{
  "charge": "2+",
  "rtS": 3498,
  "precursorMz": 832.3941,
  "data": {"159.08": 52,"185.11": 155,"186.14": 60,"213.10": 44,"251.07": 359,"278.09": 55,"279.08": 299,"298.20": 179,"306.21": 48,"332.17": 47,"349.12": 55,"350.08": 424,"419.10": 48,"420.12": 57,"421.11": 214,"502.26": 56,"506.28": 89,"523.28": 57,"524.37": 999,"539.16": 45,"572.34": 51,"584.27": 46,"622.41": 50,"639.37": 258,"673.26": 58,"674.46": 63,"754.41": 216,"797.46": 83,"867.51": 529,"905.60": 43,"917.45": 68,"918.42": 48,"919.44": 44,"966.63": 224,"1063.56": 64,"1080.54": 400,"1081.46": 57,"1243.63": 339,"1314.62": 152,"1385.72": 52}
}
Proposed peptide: DYAAYNVLDDPELR[Label:13C(6)15N(4)]
Conf.: 0.99
Modified residues: a heavy SILAC label on R14 | Monoisotopic mass: 1662.7765 Da | Precursor mass error: -1.7 ppm | Intensity explained: 84% | Backbone bonds with an ion: 11 of 13 | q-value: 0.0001 | Measured neutral mass: 1662.774 Da | Order taken from the database: D1-Y2, P11-E12
Ions assigned:
185.11  y1
298.20  y2
524.37  y4
639.37  y5
754.41  y6
867.51  y7
966.63  y8
1080.54  y9
1243.63  y10
1314.62  y11
1385.72  y12
279.08  b2
350.08  b3
421.11  b4
584.27  b5
797.46  b7
506.28  y4-H2O
1063.56  y9-NH3
332.17  b3-H2O
251.07  a2
1081.46  y9 isotope

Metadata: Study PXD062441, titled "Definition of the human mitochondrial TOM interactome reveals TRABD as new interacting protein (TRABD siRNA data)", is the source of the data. Species sampled: Homo sapiens. Cleaved with trypsin. Which instrument and fragmentation? Orbitrap Ascend and HCD. Fragment m/z values are accurate only to about 0.5.